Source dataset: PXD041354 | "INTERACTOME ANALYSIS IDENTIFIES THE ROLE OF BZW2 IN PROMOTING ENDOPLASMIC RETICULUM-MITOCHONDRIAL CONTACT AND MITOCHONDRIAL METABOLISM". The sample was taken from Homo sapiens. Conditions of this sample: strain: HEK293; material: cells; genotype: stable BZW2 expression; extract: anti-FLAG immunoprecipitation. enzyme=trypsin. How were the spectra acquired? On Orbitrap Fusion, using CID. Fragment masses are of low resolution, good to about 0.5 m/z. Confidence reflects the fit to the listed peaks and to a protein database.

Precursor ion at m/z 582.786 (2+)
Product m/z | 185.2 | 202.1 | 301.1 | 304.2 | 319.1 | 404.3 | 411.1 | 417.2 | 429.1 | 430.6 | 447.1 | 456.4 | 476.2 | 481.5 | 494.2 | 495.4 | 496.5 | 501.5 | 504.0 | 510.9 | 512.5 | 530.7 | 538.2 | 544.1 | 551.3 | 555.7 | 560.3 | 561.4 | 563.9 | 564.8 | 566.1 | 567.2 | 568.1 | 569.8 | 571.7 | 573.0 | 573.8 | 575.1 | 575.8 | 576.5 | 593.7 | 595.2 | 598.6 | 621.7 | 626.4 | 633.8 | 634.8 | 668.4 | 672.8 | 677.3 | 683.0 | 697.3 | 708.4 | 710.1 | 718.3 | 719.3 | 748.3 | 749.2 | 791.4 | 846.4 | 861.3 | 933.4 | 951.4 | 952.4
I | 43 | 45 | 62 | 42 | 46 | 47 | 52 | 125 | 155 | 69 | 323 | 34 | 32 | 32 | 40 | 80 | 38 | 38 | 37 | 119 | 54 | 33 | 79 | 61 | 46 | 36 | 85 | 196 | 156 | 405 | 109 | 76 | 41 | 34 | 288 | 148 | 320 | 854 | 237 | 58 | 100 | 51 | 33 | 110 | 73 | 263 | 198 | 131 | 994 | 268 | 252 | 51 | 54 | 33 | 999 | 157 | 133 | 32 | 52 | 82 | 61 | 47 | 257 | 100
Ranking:
1) [+43.0058]-TSSQPGFLER (0.90)
Calculated mass: 1163.5571 Da | Intensity explained: 30% | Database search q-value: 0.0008 | Taxon: Homo sapiens | Neutral mass: 1163.557 Da
Fragment assignments: 301.1 is b(3)-H2O, 304.2 is y(2), 319.1 is b(3), 417.2 is y(3), 429.1 is b(4)-H2O, 447.1 is b(4), 510.9 is y(9)++, 544.1 is b(5), 573.8 is p-H2O++, 718.3 is y(6), 719.3 is y(6) isotope, 748.3 is b(7), 749.2 is b(7) isotope, 846.4 is y(7), 861.3 is b(8), 933.4 is y(8)